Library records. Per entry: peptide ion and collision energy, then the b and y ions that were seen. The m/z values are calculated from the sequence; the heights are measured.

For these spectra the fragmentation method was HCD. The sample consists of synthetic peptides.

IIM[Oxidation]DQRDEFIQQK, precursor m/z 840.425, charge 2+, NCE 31
```
[147.1128,40] [y1]
[227.1754,37] [b2]
[275.1714,68] [y2]
[374.2108,14] [b3]
[387.2024,5] [b6^2]
[403.2299,44] [y3]
[489.2378,5] [b4]
[509.2371,9] [b8^2]
[516.3140,31] [y4]
[582.7713,30] [b9^2]
[596.3094,65] [y9^2]
[639.3134,6] [b10^2]
[663.3824,24] [y5]
[703.3427,7] [b11^2]
[727.3406,17] [y11^2]
[767.3719,7] [b12^2]
[783.8827,8] [y12^2]
[792.4250,19] [y6]
[888.4244,13] [b7]
[1017.4670,48] [b8]
[1164.5354,89] [b9]
[1191.6117,22] [y9]
[1277.6195,100] [b10]
[1306.6385,5] [y10]
[1405.6780,57] [b11]
[1453.6740,5] [y11]
[1533.7366,5] [b12]
```

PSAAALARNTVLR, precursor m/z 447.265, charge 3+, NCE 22
```
[175.1190,4] [y1]
[185.0921,9] [b2]
[256.1292,3] [b3]
[288.2030,1] [y2]
[327.1663,1] [b4]
[369.7165,3] [b8^2]
[415.2538,2] [y7^2]
[471.7958,4] [y8^2]
[477.2618,1] [b10^2]
[507.3144,10] [y9^2]
[511.2875,1] [b6]
[542.8329,18] [y10^2]
[578.3515,54] [y11^2]
[583.3380,1] [b12^2]
[621.8675,100] [y12^2]
```

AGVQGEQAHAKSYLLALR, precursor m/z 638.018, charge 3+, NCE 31
```
[129.0659,7] [b2]
[175.1190,23] [y1]
[228.1343,27] [b3]
[288.2030,3] [y2]
[356.1928,5] [b4]
[359.2401,7] [y3]
[472.3242,10] [y4]
[482.3029,2] [y8^2]
[585.4083,9] [y5]
[586.3510,14] [y10^2]
[621.8695,10] [y11^2]
[670.3155,3] [b7]
[685.8988,9] [y12^2]
[748.4716,5] [y6]
[750.4201,12] [y13^2]
[777.4072,2] [b15^2]
[778.9308,100] [y14^2]
[842.9601,37] [y15^2]
[869.4678,3] [b17^2]
[892.4943,7] [y16^2]
[921.0051,4] [y17^2]
[949.4486,2] [b10]
[963.5986,12] [y8]
[1034.6357,17] [y9]
[1171.6946,8] [y10]
[1242.7317,3] [y11]
```

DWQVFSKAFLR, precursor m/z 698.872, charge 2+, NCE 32
```
[175.1190,11] [y1]
[288.2030,4] [y2]
[302.1135,43] [b2]
[317.7054,1] [y5^2]
[361.2214,1] [y6^2]
[430.1721,53] [b3]
[434.7556,4] [y7^2]
[435.2714,8] [y3]
[484.2898,7] [y8^2]
[506.3085,17] [y4]
[529.2405,16] [b4]
[548.3191,19] [y9^2]
[634.4035,13] [y5]
[641.3588,16] [y10^2]
[676.3090,2] [b5]
[721.4355,43] [y6]
[763.3409,1] [b6]
[868.5040,100] [y7]
[962.4730,2] [b8]
[967.5724,60] [y8]
[1095.6310,25] [y9]
[1109.5415,1] [b9]
[1222.6255,1] [b10]
```

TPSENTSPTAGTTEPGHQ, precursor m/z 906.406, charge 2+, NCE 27
```
[147.0764,1] [y1]
[199.1077,11] [b2]
[284.1353,14] [y2]
[286.1397,5] [b3]
[341.1568,4] [y3]
[415.1823,13] [b4]
[438.2096,100] [y4]
[529.2253,17] [b5]
[548.2569,2] [y11^2]
[567.2521,8] [y5]
[591.7729,1] [y12^2]
[630.2729,13] [b6]
[668.2998,8] [y6]
[717.3050,18] [b7]
[763.8395,1] [y15^2]
[769.3475,6] [y7]
[807.3555,3] [y16^2]
[814.3577,1] [b8]
[826.3690,20] [y8]
[833.3712,16] [b17^2]
[855.8819,12] [y17^2]
[897.4061,43] [y9]
[915.4054,3] [b9]
[986.4425,5] [b10]
[998.4537,4] [y10]
[1043.4640,2] [b11]
[1095.5065,63] [y11]
[1144.5117,2] [b12]
[1182.5386,25] [y12]
[1245.5593,2] [b13]
[1283.5862,12] [y13]
[1374.6019,13] [b14]
[1397.6292,10] [y14]
[1526.6718,2] [y15]
[1528.6761,1] [b16]
[1613.7037,6] [y16]
```

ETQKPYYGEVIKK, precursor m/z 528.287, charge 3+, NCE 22
```
[147.1128,22] [y1]
[231.0975,18] [b2]
[244.1838,10] [y4^2]
[275.2078,11] [y2]
[308.7050,9] [y5^2]
[337.2158,46] [y6^2]
[359.1561,3] [b3]
[374.1872,4] [b6^2]
[388.2918,29] [y3]
[418.7475,41] [y7^2]
[455.7189,8] [b7^2]
[484.2296,5] [b8^2]
[487.3603,33] [y4]
[500.2791,3] [y8^2]
[548.8055,75] [y9^2]
[598.2852,7] [b10^2]
[612.8530,57] [y10^2]
[616.4028,22] [y5]
[654.8271,3] [b11^2]
[673.4243,100] [y6]
[676.8823,72] [y11^2]
[718.8746,11] [b12^2]
[727.4061,17] [y12^2]
[747.3672,14] [b6]
[836.4876,20] [y7]
[910.4305,5] [b7]
[1195.5630,3] [b10]
[1308.6471,4] [b11]
```

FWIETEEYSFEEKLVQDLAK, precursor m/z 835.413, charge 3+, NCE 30
```
[147.1128,13] [y1]
[218.1499,10] [y2]
[331.2340,10] [y3]
[334.1550,100] [b2]
[446.2609,7] [y4]
[447.2391,8] [b3]
[574.3195,7] [y5]
[576.2817,5] [b4]
[673.3879,6] [y6]
[785.4116,16] [y13^2]
[786.4720,11] [y7]
[806.3719,6] [b6]
[849.9329,10] [y14^2]
[914.4542,17] [y15^2]
[964.9780,48] [y16^2]
[965.9591,18] [b15^2]
[1029.4993,52] [y17^2]
[1029.9884,61] [b16^2]
[1043.6095,11] [y9]
[1086.0414,100] [y18^2]
[1172.6521,11] [y10]
[1319.7206,7] [y11]
[1406.7526,7] [y12]
[1569.8159,6] [y13]
```

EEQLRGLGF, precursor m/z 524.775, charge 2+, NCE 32
```
[166.0863,100] [y1]
[223.1077,97] [y2]
[259.0925,11] [b2]
[336.1918,2] [y3]
[357.1825,1] [b6^2]
[387.1510,6] [b3]
[393.2133,2] [y4]
[395.7321,3] [y7^2]
[460.2534,1] [y8^2]
[549.3143,58] [y5]
[656.3362,7] [b5]
[662.3984,70] [y6]
[713.3577,9] [b6]
[790.4570,94] [y7]
[826.4418,24] [b7]
[883.4632,17] [b8]
[919.4996,10] [y8]
```